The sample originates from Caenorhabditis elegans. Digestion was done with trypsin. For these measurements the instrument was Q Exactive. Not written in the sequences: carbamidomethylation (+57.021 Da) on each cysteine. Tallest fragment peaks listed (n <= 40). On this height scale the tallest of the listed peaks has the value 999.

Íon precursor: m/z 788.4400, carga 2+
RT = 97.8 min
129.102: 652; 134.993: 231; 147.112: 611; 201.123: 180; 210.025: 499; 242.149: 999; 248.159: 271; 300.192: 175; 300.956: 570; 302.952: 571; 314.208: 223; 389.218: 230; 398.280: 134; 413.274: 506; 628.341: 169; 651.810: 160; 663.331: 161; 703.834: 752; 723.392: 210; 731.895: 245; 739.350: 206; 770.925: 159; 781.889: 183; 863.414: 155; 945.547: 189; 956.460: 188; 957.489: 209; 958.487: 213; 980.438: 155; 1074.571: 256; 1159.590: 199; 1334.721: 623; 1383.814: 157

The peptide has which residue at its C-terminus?
K, that is, lysine.

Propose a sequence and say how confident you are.
IQFLENNLDKLTK - 99%

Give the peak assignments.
{"y1-H2O": 129.102, "y1": 147.112, "b2": 242.149, "y2": 248.159, "b3": 389.218, "y12-NH3^2": 723.392, "y12^2": 731.895, "y8": 945.547, "y9": 1074.571, "y11": 1334.721}

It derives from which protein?
Kinesin heavy chain (unc-116, P34540), residues 701 to 713; it is shared, with other genes numbering 1.

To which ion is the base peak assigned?
The annotation at m/z 242.149 is b2, which stands for the first 2 residues (IQ), charge 1+.